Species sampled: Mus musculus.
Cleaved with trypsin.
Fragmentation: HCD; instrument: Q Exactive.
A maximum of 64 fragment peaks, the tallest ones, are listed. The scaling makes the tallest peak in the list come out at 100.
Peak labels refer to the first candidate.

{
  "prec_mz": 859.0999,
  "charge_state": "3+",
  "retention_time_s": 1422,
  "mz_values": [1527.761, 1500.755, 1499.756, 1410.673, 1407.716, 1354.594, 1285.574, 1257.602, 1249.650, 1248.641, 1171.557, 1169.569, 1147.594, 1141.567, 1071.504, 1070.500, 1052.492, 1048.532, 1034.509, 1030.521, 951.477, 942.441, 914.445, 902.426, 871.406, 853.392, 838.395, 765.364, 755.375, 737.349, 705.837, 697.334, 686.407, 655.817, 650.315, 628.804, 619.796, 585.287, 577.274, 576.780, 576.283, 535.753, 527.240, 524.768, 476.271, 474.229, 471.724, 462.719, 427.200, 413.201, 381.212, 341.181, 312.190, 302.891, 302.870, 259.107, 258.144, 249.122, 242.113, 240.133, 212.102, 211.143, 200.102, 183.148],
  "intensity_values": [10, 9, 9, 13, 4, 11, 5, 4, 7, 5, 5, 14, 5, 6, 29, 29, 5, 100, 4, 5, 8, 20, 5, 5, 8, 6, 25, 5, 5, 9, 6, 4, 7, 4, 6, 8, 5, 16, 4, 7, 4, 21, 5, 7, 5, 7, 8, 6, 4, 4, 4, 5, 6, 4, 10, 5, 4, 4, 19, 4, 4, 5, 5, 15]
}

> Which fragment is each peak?
* 183.15 = int. PI-CO
* 200.10 = int. AQ
* 211.14 = int. PI
* 212.10 = int. PN
* 258.14 = y2-H2O
* 312.19 = int. PIT
* 427.20 = b7-H2O^2
* 462.72 = b8-H2O^2
* 471.72 = b8^2
* 474.23 = b4
* 476.27 = y4
* 524.77 = y9^2
* 527.24 = b9-NH3^2
* 535.75 = b9^2
* 576.28 = b10-H2O^2
* 585.29 = b10^2
* 619.80 = b11-H2O^2
* 628.80 = b11^2
* 650.32 = y5
* 705.84 = b13-H2O^2
* 737.35 = y6
* 755.38 = b14-H2O^2
* 838.40 = y7
* 853.39 = b7-H2O
* 871.41 = b7
* 914.45 = a8
* 942.44 = b8
* 951.48 = y8
* 1030.52 = y9-H2O
* 1048.53 = y9
* 1052.49 = b9-H2O
* 1070.50 = b9
* 1071.50 = b9 13C
* 1141.57 = b21-H2O^2
* 1147.59 = y10
* 1169.57 = b10
* 1248.64 = y11
* 1249.65 = y11 13C
* 1410.67 = b13-H2O
* 1499.76 = a14
* 1500.76 = a14 13C
* 1527.76 = b14

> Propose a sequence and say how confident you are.
ETSRPNWAQVSATVPITSC[+71.0371]TVEK
Probability correct: 90%

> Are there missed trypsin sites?
It has none.

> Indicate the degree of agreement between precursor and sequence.
The theoretical m/z is 859.0989, which gives an error of +1.2 ppm.

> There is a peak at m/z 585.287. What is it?
The peak at m/z 585.287 is b10^2: the first 10 residues (ETSRPNWAQV), charge 2+.